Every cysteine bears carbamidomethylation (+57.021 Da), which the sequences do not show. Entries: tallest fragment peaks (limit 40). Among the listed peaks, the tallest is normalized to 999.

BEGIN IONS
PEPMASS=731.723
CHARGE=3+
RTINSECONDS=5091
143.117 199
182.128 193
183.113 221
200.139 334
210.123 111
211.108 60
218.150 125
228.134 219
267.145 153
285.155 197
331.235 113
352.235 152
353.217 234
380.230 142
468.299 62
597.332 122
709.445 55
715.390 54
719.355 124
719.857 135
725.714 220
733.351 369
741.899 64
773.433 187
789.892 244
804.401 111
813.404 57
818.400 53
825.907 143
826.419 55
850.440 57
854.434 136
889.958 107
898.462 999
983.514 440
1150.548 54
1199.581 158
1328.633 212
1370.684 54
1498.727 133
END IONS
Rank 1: QVGIPSELRTEGLTDEHIAK (confidence 0.99)
PTMs: none
Monoisotopic mass: 2192.1437 Da
Matched intensity: 51%
Bonds covered: 9 of 19
Protein's organism: Bdellovibrio bacteriovorus
Stretches of unproven order: Q1-V2, P5-E7, L8-E11, G12-L13, T14-D15, E16-H17, A19-K20
Peak identities:
200.139	a2
210.123	b2-18
211.108	b2-17
218.150	y2
228.134	b2
267.145	b3-18
285.155	b3
331.235	y3
380.230	b4-18
597.332	y5
725.714	prec-18^3+
741.899	y13^2+
813.404	y7
854.434	b16-18^2+
898.462	y16^2+
983.514	y9

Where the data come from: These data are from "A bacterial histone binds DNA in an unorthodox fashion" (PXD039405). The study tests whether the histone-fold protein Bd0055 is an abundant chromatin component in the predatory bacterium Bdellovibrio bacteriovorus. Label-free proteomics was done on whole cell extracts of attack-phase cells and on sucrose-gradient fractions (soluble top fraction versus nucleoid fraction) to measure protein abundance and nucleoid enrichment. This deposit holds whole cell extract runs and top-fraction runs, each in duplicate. Experimental condition: organism: Bdellovibrio bacteriovorus; material: cells; extract: whole cell extract; method: Q Exactive, HCD, 120 min gradient. Digestion: trypsin. Fragmentation used: HCD.